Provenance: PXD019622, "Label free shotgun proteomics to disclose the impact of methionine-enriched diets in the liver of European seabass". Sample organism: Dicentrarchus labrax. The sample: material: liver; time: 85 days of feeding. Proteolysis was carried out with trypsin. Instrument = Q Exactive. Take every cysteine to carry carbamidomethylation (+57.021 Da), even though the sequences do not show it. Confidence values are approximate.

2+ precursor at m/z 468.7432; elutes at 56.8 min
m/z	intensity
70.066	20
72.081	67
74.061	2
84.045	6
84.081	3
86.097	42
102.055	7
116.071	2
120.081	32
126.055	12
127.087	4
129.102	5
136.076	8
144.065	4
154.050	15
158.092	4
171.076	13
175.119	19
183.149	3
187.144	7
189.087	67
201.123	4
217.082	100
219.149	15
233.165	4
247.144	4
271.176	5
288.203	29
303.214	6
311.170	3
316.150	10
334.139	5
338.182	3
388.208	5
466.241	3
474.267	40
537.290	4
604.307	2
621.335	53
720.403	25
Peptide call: SEVFGELR
Confidence: 0.99
Lower-ranked matches: none found
Modifications: none; Elemental formula: C41H65N11O14; Theoretical neutral mass: 935.4712 Da; Error: +0.6 ppm; Intensity explained: 81%; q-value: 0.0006; Measured neutral mass: 935.472 Da; Order not shown by the fragments: S1-E2, G5-E6
Annotated peaks:
72.081: imm. V
84.045: imm. E-H2O
86.097: imm. L/I
102.055: imm. E
120.081: imm. F
158.092: y1-NH3
175.119: y1
189.087: a2
217.082: b2
219.149: internal VF-CO
247.144: internal VF
271.176: y2-NH3
288.203: y2
311.170: y5^2
316.150: b3
334.139: internal FGE
474.267: y4
604.307: y5-NH3
621.335: y5
720.403: y6